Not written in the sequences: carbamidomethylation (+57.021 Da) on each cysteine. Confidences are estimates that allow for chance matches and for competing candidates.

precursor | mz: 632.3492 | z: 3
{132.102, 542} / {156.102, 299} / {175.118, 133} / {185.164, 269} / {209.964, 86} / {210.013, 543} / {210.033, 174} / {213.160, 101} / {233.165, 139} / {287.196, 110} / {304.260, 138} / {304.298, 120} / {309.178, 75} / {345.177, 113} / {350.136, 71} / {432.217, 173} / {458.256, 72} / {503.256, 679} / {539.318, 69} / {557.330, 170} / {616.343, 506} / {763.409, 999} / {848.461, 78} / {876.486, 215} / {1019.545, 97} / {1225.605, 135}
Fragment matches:
763.409,y6
503.256,y4
616.343,y5
185.164,a2
876.486,y7
432.217,y3
557.330,b6
1225.605,y10
175.118,y1
345.177,int VTSG
213.160,b2
1019.545,b10
458.256,b5
350.136,int SDF
539.318,b6-H2O
Putative IDs:
#1 LVTSGVLSDFIFLAQER (confidence 99%)
Modifications: none | Formula: C87H139N21O26 | Cleavages seen: 10 of 16 | Protein's organism: Toxoplasma gondii | Measured neutral mass: 1894.026 Da

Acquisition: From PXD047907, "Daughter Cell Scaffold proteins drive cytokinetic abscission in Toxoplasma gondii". organism=Toxoplasma gondii GT1. Experimental condition: material: tachyzoites. The digesting enzyme was trypsin. Instrument for these spectra: Q Exactive.